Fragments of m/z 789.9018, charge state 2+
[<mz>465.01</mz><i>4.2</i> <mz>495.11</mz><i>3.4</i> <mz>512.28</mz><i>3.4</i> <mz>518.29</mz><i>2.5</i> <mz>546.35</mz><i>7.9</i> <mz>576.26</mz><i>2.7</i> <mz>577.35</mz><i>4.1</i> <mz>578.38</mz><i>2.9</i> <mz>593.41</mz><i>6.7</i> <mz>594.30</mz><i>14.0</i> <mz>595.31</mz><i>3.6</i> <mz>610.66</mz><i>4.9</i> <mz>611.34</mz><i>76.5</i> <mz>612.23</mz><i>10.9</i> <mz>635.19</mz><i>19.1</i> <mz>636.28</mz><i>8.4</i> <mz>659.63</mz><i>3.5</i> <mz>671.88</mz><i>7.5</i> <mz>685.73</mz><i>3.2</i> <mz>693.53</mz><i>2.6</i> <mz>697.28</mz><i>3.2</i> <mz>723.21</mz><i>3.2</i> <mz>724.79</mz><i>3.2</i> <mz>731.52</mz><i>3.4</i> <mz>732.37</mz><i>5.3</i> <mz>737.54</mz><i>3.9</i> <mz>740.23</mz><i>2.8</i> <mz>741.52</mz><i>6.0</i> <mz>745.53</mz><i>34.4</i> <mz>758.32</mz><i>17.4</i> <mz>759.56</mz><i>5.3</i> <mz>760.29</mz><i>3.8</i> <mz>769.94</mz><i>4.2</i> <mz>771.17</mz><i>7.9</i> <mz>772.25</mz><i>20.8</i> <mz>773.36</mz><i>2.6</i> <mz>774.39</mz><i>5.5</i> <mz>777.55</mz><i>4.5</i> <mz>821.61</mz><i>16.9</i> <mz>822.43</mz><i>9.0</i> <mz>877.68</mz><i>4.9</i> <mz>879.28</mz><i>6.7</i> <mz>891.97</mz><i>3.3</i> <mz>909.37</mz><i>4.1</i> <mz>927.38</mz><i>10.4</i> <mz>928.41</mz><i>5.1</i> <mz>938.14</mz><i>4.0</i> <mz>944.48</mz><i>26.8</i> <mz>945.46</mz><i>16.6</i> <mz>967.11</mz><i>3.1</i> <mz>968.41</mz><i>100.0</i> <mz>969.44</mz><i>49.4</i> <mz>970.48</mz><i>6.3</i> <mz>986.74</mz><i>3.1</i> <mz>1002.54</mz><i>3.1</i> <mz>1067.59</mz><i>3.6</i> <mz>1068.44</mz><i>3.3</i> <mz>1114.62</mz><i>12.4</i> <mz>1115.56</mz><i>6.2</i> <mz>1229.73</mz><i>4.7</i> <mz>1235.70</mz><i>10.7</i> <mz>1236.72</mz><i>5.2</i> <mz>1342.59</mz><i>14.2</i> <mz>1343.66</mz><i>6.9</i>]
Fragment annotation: y8 968.41, b6 611.34, y8 13C 969.44, b8 944.48, y6 635.19, b7 758.32, y7 821.61, b8 13C 945.46, b12 1342.59, b6-NH3 594.30, b10 1114.62, b6 13C 612.23, y11 1235.70, b8-NH3 927.38, y7 13C 822.43, y6 13C 636.28, b12 13C 1343.66, b6-H2O 593.41, b10 13C 1115.56, y11 13C 1236.72, b8-NH3 13C 928.41, b11 1229.73, b6-NH3 13C 595.31, y9 1067.59, b5-NH3 495.11, b5 512.28
Top candidate: TNQPAVFWGIDLFA, high
PTMs: none
Elemental formula: C76H107N17O20
Theoretical neutral mass: 1577.7878 Da
Precursor error: +0.8 ppm
Intensity explained: 69%
Bonds covered: 8 of 13
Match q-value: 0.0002
Source protein: NADP-dependent oxidoreductase domain-containing protein (KP509_06G069100, A0A8T2UPT4)
Species: Ceratopteris richardii
Precursor neutral mass: 1577.789 Da

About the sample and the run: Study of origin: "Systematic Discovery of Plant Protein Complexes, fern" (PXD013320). Organism: Ceratopteris richardii. Experimental condition: run type: fraction series; material: frond extract; extract: native extract, size exclusion chromatography. Digested with trypsin. Mass spectrometer used: Orbitrap Fusion. Fragments were measured at unit resolution, so match them within 0.5 m/z.